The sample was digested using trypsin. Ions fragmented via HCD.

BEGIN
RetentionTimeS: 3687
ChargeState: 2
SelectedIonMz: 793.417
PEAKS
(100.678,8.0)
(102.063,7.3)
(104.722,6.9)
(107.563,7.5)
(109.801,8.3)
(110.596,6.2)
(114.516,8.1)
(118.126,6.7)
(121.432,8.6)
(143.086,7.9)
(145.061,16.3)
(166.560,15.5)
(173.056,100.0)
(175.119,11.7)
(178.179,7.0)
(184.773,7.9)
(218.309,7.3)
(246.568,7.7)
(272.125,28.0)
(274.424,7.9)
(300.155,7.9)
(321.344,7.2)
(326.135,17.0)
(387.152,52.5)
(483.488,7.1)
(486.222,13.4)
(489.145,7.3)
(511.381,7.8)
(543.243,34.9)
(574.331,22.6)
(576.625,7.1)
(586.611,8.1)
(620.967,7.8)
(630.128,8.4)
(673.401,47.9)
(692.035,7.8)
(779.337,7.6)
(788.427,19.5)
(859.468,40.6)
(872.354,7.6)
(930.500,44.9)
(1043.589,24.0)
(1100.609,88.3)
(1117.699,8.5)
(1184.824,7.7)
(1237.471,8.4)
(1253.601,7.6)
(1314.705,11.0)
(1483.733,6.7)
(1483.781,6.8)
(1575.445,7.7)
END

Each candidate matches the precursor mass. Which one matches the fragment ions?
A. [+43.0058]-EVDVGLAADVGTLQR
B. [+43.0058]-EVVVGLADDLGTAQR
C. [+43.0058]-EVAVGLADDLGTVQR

A ([+43.0058]-EVDVGLAADVGTLQR).

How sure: 0.99
Peaks accounted for: 175.119 y1 | 574.331 y5 | 673.401 y6 | 788.427 y7 | 859.468 y8 | 930.500 y9 | 1043.589 y10 | 1100.609 y11 | 1314.705 y13 | 173.056 b1 | 272.125 b2 | 387.152 b3 | 486.222 b4 | 543.243 b5 | 145.061 a1